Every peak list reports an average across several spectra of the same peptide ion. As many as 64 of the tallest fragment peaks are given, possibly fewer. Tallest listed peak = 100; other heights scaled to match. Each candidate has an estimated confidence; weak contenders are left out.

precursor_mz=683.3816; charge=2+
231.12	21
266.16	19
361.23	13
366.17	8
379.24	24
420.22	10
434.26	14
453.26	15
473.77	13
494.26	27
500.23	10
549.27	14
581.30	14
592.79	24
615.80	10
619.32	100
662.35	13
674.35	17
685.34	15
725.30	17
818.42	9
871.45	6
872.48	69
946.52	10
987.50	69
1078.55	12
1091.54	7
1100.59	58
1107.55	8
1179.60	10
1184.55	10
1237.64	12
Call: KHIDPLLEC(+57.02)LK (99%)
Molecular formula: C61H104N16O17S | Calculated mass: 1364.7486 Da | Share of listed intensity explained: 70% | Bond coverage: 7 of 10 | Order taken from the database: P5-L6, C9-K11
What each peak is: 266.16 [b2]; 361.23 [b3-H2O]; 366.17 [internal HID]; 379.24 [b3]; 420.22 [y3]; 453.26 [internal PLLE]; 473.77 [b8++]; 494.26 [b4]; 549.27 [y4]; 619.32 [y10++]; 662.35 [y5]; 872.48 [y7]; 946.52 [b8]; 987.50 [y8]; 1100.59 [y9]; 1237.64 [y10]

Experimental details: Origin (species): Zea mays. The experiment used CID for fragmentation.